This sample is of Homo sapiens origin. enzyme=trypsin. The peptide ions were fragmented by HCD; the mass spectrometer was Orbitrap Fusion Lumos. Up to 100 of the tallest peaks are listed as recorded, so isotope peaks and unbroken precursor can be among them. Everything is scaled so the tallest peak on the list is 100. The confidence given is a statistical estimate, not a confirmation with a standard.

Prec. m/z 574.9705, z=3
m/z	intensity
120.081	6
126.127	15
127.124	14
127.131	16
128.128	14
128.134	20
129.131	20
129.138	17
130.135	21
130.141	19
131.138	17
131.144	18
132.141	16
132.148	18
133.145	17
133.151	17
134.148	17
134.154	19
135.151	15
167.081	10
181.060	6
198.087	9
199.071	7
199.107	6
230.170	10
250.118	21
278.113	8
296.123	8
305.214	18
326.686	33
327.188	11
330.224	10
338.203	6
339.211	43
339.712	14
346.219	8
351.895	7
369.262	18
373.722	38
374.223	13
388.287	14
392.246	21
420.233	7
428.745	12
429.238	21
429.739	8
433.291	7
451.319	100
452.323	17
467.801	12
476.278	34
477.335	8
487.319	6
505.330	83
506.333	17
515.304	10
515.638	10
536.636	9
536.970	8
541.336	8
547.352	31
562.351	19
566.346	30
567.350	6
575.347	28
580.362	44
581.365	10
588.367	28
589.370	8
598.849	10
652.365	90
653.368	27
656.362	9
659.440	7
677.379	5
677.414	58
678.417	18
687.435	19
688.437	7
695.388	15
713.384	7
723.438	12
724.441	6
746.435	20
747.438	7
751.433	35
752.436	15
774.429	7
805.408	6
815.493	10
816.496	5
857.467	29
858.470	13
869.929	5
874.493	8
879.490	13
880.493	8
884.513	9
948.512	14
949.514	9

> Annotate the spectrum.
451.319 is y1 +K(tmtpro); 580.362 is y2 +E; 677.414 is y3 +P; 339.211 is y3 2+; 392.246 is b1 +(tmtpro)-S; 505.330 is b2 +I; 652.365 is b3 +M(ox); 751.433 is b4 +V; 879.490 is b5 +Q; 562.351 is y2-H2O; 746.435 is y4-H3PO4; 373.722 is y4-H3PO4 2+; 874.493 is y5-H3PO4; 487.319 is b2-H2O; 588.367 is b3-CH4SO; 687.435 is b4-CH4SO; 815.493 is b5-CH4SO; 948.512 is b6-H3PO4; 477.335 is a2; 723.438 is a4; 305.214 is cleaved tag; 126.127 is tag reporter; 127.124 is tag reporter; 127.131 is tag reporter; 128.128 is tag reporter; 128.134 is tag reporter; 129.131 is tag reporter; 129.138 is tag reporter; 130.135 is tag reporter; 130.141 is tag reporter; 131.138 is tag reporter; 131.144 is tag reporter; 132.141 is tag reporter; 132.148 is tag reporter; 133.145 is tag reporter; 133.151 is tag reporter; 134.148 is tag reporter; 134.154 is tag reporter; 135.151 is tag reporter; 339.712 is y3 2+ isotope; 374.223 is y4-H3PO4 2+ isotope; 452.323 is y1 isotope; 506.333 is b2 isotope; 581.365 is y2 isotope; 589.370 is b3-CH4SO isotope; 653.368 is b3 isotope; 678.417 is y3 isotope; 688.437 is b4-CH4SO isotope; 724.441 is a4 isotope; 747.438 is y4-H3PO4 isotope; 752.436 is b4 isotope; 816.496 is b5-CH4SO isotope; 880.493 is b5 isotope; 949.514 is b6-H3PO4 isotope

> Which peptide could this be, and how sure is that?
(tmtpro)-SIM(ox)VQS(ph)PEK(tmtpro)
Est. probability: 99%

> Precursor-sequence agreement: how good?
Since the calculated m/z is 574.9713, the error works out to -1.4 ppm.

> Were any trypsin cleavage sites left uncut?
Missed sites: 0.

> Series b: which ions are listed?
b1, b2, b3, b4 and b5.